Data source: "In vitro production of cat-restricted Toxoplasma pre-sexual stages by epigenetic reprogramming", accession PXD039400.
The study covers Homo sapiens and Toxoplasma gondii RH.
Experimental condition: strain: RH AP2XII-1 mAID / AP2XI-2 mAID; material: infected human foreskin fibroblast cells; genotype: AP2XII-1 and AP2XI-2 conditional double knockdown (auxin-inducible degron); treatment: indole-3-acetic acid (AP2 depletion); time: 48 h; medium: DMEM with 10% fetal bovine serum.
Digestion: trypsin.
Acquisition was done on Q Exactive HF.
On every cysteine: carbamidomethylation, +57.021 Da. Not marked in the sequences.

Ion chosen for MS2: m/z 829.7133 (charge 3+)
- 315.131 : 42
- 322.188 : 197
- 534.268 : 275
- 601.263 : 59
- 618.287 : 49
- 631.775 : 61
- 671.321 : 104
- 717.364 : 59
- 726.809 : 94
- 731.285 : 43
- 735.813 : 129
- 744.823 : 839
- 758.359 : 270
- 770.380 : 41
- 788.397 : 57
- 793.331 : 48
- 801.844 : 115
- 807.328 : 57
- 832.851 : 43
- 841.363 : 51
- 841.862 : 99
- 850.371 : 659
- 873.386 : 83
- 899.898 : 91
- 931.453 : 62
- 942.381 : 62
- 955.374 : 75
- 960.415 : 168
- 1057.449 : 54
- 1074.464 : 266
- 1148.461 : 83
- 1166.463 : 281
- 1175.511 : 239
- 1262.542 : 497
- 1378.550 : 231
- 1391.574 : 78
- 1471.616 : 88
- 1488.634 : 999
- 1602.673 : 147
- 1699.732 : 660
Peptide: AVGFAENVPNPESTNSDSHPDFR
Match confidence: 99%
Next best: -
Monoisotopic mass: 2486.1098 Da; Intensity explained: 83%; Cleavages seen: 14 of 22; Protein: Putative ubiquinol cytochrome c oxidoreductase (BN1205_011400, V4ZBR1); Protein positions: 289-311; Measured neutral mass: 2486.118 Da; Order taken from the database: A1-N7, P20-D21, F22-R23
Ions assigned: y2 at 322.188, y4 at 534.268, y5 at 671.321, y6 at 758.359, y7 at 873.386, y8 at 960.415, y9 at 1074.464, y10 at 1175.511, y11 at 1262.542, y11++ at 631.775, y12 at 1391.574, y13 at 1488.634, y13++ at 744.823, y14 at 1602.673, y14++ at 801.844, y15 at 1699.732, y15++ at 850.371, y16++ at 899.898, b8 at 788.397, y13-NH3 at 1471.616, y13-H2O++ at 735.813, y14-NH3++ at 793.331, y15-H2O++ at 841.363, y15-NH3++ at 841.862, b8-H2O at 770.380, int. AEN at 315.131